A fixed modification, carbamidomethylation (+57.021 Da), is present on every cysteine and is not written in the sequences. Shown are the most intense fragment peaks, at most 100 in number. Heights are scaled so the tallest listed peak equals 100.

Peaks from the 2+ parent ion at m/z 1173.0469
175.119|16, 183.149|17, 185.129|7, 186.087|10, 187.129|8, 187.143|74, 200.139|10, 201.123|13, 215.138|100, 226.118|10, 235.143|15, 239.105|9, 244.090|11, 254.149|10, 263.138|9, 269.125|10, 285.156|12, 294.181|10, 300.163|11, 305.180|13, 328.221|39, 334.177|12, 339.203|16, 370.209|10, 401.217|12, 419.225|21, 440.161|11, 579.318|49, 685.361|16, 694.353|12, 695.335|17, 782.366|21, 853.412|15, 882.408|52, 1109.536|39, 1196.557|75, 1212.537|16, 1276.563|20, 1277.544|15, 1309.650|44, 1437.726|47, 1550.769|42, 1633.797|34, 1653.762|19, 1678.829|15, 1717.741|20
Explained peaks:
ion	m/z
b2	215.138
a2	187.143
b3	328.221
y4	419.225
y7	782.366
y11	1276.563
y16	1717.741
y16-CH4SO	1653.762
y6	695.335
b6	685.361
y8	853.412
y3	305.180
y4-H2O	401.217
int NGP	269.125
Shortlist: {"TIIWNGPMGVFEM[Oxidation]ASFENGTK": "95%"}
Modifications: oxidation on M13 | Molecular formula: C105H157N25O32S2 | Calculated monoisotopic mass: 2344.0868 Da | Precursor error: -3.2 ppm | Matched intensity: 37% | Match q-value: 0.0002 | Protein: Phosphoglycerate kinase (PANT1444_LOCUS7628, A0A7S0HER1) | Location: 346-366 | Species: Phaeocystis antarctica | Residues the ladder does not order: T1-I2, W4-N5, P7-V10, F11-M13, F16-E17, G19-K21

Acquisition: In terms of species, the sample is from Phaeocystis antarctica. The protease used was trypsin. For these measurements the instrument was Q Exactive.